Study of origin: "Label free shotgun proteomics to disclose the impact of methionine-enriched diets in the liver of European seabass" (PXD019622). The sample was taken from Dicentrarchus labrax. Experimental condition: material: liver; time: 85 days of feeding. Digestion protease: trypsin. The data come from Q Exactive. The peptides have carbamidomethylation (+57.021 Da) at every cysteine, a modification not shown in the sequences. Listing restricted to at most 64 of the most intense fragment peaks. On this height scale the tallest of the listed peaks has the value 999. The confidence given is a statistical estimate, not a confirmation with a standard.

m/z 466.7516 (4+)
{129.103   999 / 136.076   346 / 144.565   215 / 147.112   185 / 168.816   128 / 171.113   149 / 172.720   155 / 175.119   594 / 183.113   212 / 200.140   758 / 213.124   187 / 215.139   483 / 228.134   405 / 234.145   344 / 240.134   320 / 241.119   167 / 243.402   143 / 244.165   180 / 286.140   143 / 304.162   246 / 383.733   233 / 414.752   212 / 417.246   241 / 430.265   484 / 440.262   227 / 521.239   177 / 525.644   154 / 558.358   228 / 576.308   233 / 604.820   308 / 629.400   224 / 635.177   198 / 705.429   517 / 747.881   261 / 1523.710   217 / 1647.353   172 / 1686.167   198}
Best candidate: KEIGDLGHTGPYRPPAR
P(correct): 90%
Formula: C82H130N26O24; Precursor mass error: +1.2 ppm; Share of listed intensity explained: 22%; Measured neutral mass: 1862.977 Da; Stretches of unproven order: K1-L6, H8-R13, P14-A16
Fragment assignments:
{129.103   999 [none] / 136.076   346 [imm Y] / 144.565   215 [none] / 147.112   185 [none] / 168.816   128 [none] / 171.113   149 [none] / 172.720   155 [none] / 175.119   594 [y1] / 183.113   212 [none] / 200.140   758 [none] / 213.124   187 [none] / 215.139   483 [none] / 228.134   405 [none] / 234.145   344 [none] / 240.134   320 [b2-H2O] / 241.119   167 [b2-NH3] / 243.402   143 [none] / 244.165   180 [none] / 286.140   143 [IGD internal] / 304.162   246 [none] / 383.733   233 [none] / 414.752   212 [none] / 417.246   241 [none] / 430.265   484 [none] / 440.262   227 [y4] / 521.239   177 [none] / 525.644   154 [none] / 558.358   228 [none] / 576.308   233 [y10^2+] / 604.820   308 [y11^2+] / 629.400   224 [none] / 635.177   198 [none] / 705.429   517 [none] / 747.881   261 [none] / 1523.710   217 [none] / 1647.353   172 [none] / 1686.167   198 [none]}